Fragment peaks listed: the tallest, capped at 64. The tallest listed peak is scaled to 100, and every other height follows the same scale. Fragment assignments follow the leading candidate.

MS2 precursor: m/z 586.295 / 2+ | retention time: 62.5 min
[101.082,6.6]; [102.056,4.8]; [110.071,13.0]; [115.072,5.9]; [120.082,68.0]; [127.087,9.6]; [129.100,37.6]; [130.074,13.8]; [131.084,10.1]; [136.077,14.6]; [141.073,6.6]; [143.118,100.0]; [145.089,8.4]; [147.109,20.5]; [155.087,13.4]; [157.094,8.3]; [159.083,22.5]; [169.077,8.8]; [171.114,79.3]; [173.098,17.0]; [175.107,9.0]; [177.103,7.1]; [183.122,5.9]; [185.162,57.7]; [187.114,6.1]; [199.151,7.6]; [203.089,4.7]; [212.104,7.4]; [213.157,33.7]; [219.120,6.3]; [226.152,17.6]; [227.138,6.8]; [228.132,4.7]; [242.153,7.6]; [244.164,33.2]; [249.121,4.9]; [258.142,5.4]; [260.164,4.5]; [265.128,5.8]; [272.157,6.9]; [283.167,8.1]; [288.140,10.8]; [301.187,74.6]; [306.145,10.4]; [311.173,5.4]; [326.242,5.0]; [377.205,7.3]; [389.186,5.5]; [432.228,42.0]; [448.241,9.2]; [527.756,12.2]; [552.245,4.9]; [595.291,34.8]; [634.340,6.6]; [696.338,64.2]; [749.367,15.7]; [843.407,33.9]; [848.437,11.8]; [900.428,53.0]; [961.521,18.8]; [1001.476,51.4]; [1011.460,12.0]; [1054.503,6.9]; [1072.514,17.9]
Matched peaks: y2 244.16; y3 301.19; y4 432.23; y5 595.29; y6 696.34; y7 843.41; y8 900.43; y9 1001.48; y10 1072.51; b2 171.11; b3 272.16; y2-NH3 227.14; y10-H2O 1054.50; y10-H2O++ 527.76; b4-H2O 311.17; a2 143.12; internal-FT 249.12; internal-TGF 306.15; immonium F 120.08; immonium Y 136.08
Sequence: VATGFTYMGPK
Match confidence: 99%
Not ruled out: -
PTMs: none | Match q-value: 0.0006

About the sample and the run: The origin of the sample is Solanum tuberosum. The sample: material: tuber tissue. The sample was digested using trypsin. Instrument | Q Exactive.